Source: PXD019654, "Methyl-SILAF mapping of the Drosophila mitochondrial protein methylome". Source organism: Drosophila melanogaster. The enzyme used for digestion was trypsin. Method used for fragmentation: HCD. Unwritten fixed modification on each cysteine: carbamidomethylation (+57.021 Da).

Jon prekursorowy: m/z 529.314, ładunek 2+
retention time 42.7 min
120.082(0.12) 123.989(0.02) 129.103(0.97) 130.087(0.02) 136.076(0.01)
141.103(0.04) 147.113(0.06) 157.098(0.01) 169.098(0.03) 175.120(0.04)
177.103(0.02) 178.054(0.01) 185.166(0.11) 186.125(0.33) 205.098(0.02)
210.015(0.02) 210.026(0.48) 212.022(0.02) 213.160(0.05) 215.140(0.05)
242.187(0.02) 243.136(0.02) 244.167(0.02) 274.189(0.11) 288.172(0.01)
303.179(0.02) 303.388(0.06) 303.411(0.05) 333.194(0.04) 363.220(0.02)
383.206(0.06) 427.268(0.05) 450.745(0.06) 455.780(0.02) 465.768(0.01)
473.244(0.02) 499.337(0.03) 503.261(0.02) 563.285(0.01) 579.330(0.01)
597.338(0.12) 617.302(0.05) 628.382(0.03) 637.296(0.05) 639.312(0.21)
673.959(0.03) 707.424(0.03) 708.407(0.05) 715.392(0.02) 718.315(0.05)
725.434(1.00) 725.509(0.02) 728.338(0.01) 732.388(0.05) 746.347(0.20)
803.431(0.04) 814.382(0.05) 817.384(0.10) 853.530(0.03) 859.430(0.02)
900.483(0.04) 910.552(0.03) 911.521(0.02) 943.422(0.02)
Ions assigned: 120.082 -> imm F | 129.103 -> y1-H2O | 130.087 -> y1-NH3 | 147.113 -> y1 | 177.103 -> a2 | 205.098 -> b2 | 333.194 -> b3 | 363.220 -> y6^2 | 383.206 -> int PER | 427.268 -> y7^2 | 455.780 -> y8^2 | 499.337 -> y4 | 579.330 -> int PERPV | 628.382 -> y5 | 707.424 -> y6-H2O | 708.407 -> y6-NH3 | 715.392 -> b6 | 725.434 -> y6 | 853.530 -> y7 | 910.552 -> y8 | 911.521 -> b8
Best hit: FGKPERPVK
Reliability: 99%
Modifications: none | Share of listed intensity explained: 49% | Bond coverage: 7 of 8 | From protein: Trifunctional enzyme subunit alpha, mitochondrial (Mtpalpha, Q9V397) | Residues: 366-374